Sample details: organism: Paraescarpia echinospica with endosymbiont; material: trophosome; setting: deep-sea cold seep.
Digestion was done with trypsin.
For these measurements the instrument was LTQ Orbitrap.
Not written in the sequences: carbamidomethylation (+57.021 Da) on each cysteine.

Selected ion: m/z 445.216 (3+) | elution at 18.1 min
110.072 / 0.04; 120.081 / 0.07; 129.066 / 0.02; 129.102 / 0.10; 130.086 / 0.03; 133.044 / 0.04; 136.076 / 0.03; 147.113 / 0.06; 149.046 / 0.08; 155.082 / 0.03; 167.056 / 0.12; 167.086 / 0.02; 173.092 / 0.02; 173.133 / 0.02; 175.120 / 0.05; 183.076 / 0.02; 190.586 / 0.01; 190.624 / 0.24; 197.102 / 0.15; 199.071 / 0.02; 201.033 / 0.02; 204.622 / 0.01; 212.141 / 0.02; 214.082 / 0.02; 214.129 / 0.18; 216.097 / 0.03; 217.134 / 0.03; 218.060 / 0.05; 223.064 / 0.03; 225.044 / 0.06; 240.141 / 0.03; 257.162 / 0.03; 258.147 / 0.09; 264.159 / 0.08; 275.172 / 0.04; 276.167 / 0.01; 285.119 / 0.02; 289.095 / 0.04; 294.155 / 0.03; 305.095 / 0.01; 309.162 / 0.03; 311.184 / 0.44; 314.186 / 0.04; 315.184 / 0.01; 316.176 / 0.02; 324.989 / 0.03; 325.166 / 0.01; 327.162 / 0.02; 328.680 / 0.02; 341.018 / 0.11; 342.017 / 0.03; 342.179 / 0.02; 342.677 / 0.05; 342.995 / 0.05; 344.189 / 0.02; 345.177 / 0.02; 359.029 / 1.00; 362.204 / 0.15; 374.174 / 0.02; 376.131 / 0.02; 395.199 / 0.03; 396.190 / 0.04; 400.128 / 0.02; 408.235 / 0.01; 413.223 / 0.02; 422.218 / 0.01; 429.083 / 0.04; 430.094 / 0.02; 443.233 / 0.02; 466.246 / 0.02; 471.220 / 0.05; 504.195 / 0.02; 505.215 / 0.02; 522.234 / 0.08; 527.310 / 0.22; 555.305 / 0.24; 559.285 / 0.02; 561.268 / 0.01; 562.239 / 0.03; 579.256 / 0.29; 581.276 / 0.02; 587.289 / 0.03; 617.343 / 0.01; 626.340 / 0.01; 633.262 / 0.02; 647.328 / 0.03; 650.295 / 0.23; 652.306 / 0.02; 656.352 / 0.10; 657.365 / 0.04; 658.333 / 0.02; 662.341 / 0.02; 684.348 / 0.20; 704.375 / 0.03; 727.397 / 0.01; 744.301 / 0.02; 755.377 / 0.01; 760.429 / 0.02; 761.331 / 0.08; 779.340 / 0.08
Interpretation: GRPPFEAGCSQK
Reliability: 0.99
Mods: only the fixed ones
Theoretical neutral mass: 1332.6245 Da
Explained intensity: 53%
Bonds covered: 10 of 11
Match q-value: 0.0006
Annotation:
120.081: imm(F)
129.066: int AG
129.102: y1-H2O
130.086: y1-NH3
133.044: imm(C(cam))
147.113: y1
173.092: y3-NH3^2
197.102: b2-NH3
204.622: b4^2
214.129: b2
216.097: int SQ
218.060: int GC
257.162: y2-H2O
258.147: y2-NH3
275.172: y2
289.095: int AGC
294.155: b3-NH3
311.184: b3
342.677: b6^2
344.189: y3-H2O
345.177: y3-NH3
362.204: y3
374.174: y10^3
376.131: int CSQ
408.235: b4
505.215: y4-NH3
522.234: y4
527.310: a5
555.305: b5
562.239: y5-NH3
579.256: y5
633.262: y6-NH3
650.295: y6
656.352: a6
684.348: b6
755.377: b7
761.331: y7-H2O
779.340: y7